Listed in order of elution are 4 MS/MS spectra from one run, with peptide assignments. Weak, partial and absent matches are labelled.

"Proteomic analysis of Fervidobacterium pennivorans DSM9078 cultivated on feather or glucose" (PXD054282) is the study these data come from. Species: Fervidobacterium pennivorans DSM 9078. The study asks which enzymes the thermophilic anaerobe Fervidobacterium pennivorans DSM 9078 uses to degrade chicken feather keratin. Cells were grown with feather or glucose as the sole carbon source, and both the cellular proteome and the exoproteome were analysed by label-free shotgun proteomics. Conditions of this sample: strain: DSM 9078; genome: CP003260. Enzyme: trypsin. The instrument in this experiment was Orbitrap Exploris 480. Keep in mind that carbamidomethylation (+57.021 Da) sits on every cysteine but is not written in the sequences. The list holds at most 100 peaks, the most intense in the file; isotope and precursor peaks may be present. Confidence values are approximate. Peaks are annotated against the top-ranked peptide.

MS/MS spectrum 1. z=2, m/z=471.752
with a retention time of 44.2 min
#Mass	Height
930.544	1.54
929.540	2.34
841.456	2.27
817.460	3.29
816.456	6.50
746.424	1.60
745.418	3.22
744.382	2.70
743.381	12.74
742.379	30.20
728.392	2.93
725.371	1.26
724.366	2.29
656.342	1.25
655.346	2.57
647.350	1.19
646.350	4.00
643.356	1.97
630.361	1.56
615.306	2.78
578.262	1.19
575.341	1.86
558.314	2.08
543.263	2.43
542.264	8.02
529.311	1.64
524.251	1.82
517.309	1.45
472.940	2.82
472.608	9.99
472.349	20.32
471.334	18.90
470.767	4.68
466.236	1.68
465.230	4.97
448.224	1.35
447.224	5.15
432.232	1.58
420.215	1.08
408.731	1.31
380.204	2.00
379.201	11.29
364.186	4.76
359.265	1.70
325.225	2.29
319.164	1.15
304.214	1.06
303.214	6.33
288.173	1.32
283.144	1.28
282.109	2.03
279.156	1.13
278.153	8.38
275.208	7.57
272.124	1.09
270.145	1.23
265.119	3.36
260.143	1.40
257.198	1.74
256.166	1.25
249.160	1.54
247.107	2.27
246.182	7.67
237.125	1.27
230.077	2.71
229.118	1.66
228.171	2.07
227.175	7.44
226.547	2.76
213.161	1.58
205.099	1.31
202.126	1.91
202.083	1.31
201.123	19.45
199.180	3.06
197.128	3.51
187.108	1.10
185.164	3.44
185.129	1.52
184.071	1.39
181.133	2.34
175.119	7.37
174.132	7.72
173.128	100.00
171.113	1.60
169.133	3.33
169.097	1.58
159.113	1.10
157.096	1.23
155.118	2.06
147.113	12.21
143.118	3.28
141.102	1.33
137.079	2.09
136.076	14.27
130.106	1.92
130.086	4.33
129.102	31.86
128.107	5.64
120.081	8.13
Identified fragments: y1 at 147.113, y2 at 278.153, y3 at 379.201, y4 at 542.264, y5 at 655.346, y6 at 742.379, y7 at 841.456, b2 at 201.123, y1-H2O at 129.102, y1-NH3 at 130.086, y2-H2O at 260.143, y4-H2O at 524.251, y6-H2O at 724.366, b3-H2O at 270.145, a2 at 173.128, internal-VS-CO at 159.113, internal-VS-H2O at 169.097, internal-VS at 187.108, internal-YT-CO at 237.125, internal-YT-H2O at 247.107, internal-YT at 265.119, internal-SLY at 364.186, Imm-Y at 136.076, y1-H2O M+1 at 130.106, Imm-Y M+1 at 137.079, a2 M+1 at 174.132, b2 M+1 at 202.126, y2 M+1 at 279.156, y3 M+1 at 380.204, y4 M+1 at 543.263, y6-H2O M+1 at 725.371, y6 M+1 at 743.381, y6 M+2 at 744.382
Sequence: TVSLYTMK
Certainty: 99%

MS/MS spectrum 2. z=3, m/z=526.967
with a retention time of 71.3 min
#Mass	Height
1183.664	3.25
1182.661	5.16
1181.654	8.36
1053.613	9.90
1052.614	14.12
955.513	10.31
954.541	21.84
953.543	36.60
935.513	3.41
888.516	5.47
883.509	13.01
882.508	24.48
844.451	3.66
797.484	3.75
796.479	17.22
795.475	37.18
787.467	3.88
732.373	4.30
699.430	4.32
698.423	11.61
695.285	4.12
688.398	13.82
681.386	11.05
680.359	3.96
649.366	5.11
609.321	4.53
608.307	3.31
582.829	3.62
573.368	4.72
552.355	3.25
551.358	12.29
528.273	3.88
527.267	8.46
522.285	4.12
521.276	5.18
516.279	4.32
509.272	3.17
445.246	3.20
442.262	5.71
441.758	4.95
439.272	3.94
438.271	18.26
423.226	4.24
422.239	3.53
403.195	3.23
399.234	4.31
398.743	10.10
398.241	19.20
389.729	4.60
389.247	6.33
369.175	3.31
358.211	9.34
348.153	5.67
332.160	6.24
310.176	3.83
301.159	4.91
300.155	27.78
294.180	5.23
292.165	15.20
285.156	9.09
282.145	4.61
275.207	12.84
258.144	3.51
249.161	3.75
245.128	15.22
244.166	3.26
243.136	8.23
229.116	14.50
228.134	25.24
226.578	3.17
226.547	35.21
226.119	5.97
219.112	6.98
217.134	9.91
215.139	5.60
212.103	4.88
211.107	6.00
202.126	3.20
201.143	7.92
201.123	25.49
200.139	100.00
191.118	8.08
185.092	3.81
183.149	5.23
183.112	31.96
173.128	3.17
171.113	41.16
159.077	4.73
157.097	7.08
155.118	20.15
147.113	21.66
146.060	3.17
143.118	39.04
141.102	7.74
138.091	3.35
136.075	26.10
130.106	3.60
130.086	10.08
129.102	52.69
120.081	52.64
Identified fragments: y1 at 147.113, y2 at 275.207, y3 at 438.271, y4 at 551.358, y5 at 698.423, y6 at 795.475, y7 at 882.508, y7^2 at 441.758, y8 at 953.543, y9 at 1052.614, y10 at 1181.654, b2 at 228.134, b3 at 285.156, b4 at 398.241, y1-H2O at 129.102, y1-NH3 at 130.086, y6-NH3^2 at 389.729, b2-NH3 at 211.107, b5-H2O at 509.272, b6-NH3 at 609.321, b7-NH3 at 680.359, a2 at 200.139, internal-LG-CO at 143.118, internal-SP-CO at 157.097, internal-AS at 159.077, internal-LG at 171.113, internal-SP at 185.092, internal-EV-CO at 201.123, internal-LE-CO at 215.139, internal-PF-CO at 217.134, internal-EV at 229.116, internal-LE at 243.136, internal-PF at 245.128, internal-VAS at 258.144, internal-GLE-H2O at 282.145, internal-YK at 292.165, internal-GLE at 300.155, internal-SPF at 332.160, internal-PFI at 358.211, internal-ASPF at 403.195, internal-SPFI at 445.246, internal-PFIY at 521.276, internal-PFIYK at 649.366, Imm-F at 120.081, Imm-Y at 136.075, y1-H2O M+1 at 130.106, a2 M+1 at 201.143, internal-EV-CO M+1 at 202.126, internal-GLE M+1 at 301.159, y3 M+1 at 439.272, y5 M+1 at 699.430, y6 M+1 at 796.479, y6 M+2 at 797.484, y7 M+1 at 883.509, y8 M+1 at 954.541, y9 M+1 at 1053.613, y10 M+1 at 1182.661, y10 M+2 at 1183.664
Sequence: NLGLEVASPFIYKK
Certainty: 99%

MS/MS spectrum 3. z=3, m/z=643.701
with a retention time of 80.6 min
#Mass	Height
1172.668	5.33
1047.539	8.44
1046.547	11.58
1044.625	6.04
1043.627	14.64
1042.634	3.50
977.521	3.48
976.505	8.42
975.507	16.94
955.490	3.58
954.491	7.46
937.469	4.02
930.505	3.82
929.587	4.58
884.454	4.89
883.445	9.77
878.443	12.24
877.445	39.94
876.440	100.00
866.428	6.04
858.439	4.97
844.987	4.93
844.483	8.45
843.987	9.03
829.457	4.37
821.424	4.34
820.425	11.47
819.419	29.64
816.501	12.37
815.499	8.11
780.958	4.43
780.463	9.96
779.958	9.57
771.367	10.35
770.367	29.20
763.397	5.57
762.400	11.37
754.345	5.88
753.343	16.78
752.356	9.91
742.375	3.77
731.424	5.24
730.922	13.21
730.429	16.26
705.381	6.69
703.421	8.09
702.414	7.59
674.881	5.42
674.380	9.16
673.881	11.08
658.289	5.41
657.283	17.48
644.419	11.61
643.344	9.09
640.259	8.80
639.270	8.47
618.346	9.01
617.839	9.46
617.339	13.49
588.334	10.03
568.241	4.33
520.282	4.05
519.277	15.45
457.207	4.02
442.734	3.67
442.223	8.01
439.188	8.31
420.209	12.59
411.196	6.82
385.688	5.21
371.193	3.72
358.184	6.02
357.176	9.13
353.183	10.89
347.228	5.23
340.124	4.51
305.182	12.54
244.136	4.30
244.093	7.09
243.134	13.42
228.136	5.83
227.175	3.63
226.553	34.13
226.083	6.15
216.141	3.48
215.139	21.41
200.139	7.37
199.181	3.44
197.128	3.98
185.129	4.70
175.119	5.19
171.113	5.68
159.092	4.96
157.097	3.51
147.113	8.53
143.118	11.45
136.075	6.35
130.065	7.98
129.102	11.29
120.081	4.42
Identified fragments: y1 at 175.119, y11^2 at 617.339, y12^2 at 673.881, y13^2 at 730.429, y14^2 at 779.958, y15^2 at 843.987, b2 at 243.134, b3 at 371.193, y9-NH3 at 1046.547, b3-H2O at 353.183, a2 at 215.139, Imm-Y at 136.075, a2 M+1 at 216.141, b2 M+1 at 244.136, y11^2 M+1 at 617.839, y11^2 M+2 at 618.346, y12^2 M+1 at 674.380, y12^2 M+2 at 674.881, y14^2 M+1 at 780.463, y14^2 M+2 at 780.958, y15^2 M+1 at 844.483, y15^2 M+2 at 844.987
Sequence: EIQVLIGISSYRNPLAR
Certainty: 45%
Other possibilities: ELQVLIGISSYRNPLAR (prob. 45%)
These differ only by I and L, which have the same mass.
Another precursor seems to contribute: IENLLNQLSLK (2+), giving y1 at 147.113, y3 at 347.228, b3 at 357.176, y6 at 702.414, y7 at 815.499, y9 at 1042.634

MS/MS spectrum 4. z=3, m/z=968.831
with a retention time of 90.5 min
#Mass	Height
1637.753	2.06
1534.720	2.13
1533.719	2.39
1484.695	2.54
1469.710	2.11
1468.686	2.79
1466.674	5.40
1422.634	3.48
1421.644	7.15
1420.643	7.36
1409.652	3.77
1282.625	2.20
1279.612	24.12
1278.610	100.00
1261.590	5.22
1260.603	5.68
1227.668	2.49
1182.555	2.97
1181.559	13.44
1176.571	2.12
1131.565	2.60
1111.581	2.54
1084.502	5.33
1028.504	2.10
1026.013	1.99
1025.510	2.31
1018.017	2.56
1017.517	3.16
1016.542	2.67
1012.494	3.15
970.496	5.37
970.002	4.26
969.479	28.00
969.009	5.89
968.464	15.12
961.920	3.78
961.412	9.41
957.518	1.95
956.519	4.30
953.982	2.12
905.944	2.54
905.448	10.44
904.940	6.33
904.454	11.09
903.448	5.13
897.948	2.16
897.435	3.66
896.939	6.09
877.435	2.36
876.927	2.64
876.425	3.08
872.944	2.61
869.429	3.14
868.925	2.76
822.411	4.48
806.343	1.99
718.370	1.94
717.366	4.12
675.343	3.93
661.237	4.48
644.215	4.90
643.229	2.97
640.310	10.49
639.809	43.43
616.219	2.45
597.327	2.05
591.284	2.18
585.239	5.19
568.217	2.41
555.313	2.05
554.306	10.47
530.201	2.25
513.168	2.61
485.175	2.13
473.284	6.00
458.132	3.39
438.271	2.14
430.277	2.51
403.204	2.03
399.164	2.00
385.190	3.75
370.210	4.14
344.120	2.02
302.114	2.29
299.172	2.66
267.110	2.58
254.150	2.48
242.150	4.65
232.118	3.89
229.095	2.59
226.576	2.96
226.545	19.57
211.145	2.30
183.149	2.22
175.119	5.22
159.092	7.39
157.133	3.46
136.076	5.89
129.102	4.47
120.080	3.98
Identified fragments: y1 at 175.119, y4 at 430.277, y10 at 1012.494, y11 at 1111.581, y13 at 1282.625, y15 at 1468.686, y19^2 at 896.939, y22^2 at 1017.517, b3 at 242.150, b5 at 370.210, a2 at 157.133, y19^2 M+1 at 897.435, y22^2 M+1 at 1018.017
Sequence: AIGAGLAM[Oxidation]GIGAIGPGIGEGNVGAHAMDAIAR
Certainty: 75%
Other possibilities: AIGAGLAMGIGAIGPGIGEGNVGAHAM[Oxidation]DAIAR (prob. 10%)
The doubt is over which residue is modified.